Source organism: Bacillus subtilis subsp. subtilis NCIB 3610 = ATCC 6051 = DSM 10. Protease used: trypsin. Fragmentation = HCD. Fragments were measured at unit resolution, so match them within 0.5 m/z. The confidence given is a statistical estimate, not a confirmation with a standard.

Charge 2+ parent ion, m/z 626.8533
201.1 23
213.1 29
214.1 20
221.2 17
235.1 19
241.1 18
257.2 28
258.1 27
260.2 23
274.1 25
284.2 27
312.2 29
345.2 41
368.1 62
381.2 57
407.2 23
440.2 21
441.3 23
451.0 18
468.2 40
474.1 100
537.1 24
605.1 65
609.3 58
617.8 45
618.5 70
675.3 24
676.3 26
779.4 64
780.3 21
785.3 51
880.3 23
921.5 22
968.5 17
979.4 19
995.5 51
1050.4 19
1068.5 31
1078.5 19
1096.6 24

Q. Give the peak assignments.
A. 274.1 is y2, 345.2 is y3, 474.1 is y4, 785.3 is y7, 995.5 is y9, 1096.6 is y10, 258.1 is b2, 468.2 is b4, 779.4 is b7, 979.4 is b9, 1078.5 is b10, 257.2 is y2-NH3, 241.1 is b2-NH3, 440.2 is a4, 617.8 is p-H2O^2, 780.3 is b7 iso1

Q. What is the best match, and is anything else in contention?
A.
1) RTPIPVDEAVR - 0.99

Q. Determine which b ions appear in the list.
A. b2, b4, b7, b9 and b10.

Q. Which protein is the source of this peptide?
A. Molybdopterin molybdenumtransferase (moeA, O31703), residues 5 to 15.